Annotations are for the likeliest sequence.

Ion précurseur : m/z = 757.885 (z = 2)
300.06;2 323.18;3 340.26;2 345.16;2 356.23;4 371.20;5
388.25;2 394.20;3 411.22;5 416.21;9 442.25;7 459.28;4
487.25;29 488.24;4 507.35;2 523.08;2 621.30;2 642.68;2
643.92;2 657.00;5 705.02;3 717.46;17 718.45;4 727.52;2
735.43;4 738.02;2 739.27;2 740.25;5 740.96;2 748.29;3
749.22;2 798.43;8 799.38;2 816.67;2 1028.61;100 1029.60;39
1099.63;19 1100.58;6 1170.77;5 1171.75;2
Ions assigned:
y5: 507.35
y7: 717.46
y10: 1028.61
y11: 1099.63
y12: 1170.77
y14(2+): 657.00
b4: 345.16
b5: 416.21
b6: 487.25
b9: 798.43
a5: 388.25
a6: 459.28
b6 isotope: 488.24
y7 isotope: 718.45
b9 isotope: 799.38
y10 isotope: 1029.60
y11 isotope: 1100.58
y12 isotope: 1171.75
Peptide call: AMAAAAPDVPLSTSGR - 0.99
Elemental formula: C63H107N19O22S
Intensity explained: 80%
Backbone bonds with an ion: 6 of 15
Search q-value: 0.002
Protein match: PH domain leucine-rich repeat-containing protein phosphatase 1 (Phlpp1, Q8CHE4)
Protein positions: 399-414
Organism: Mus musculus

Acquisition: Sample origin: Mus musculus. Sample details: strain: Neuro2a; material: cells; treatment: biotin; extract: streptavidin pull-down, SDS-PAGE gel slice, in-gel trypsin digest; method: nanoLC C18, LTQ-Orbitrap Velos Pro, data-dependent CID. Protease for the digest: trypsin. Fragment m/z values are accurate only to about 0.5.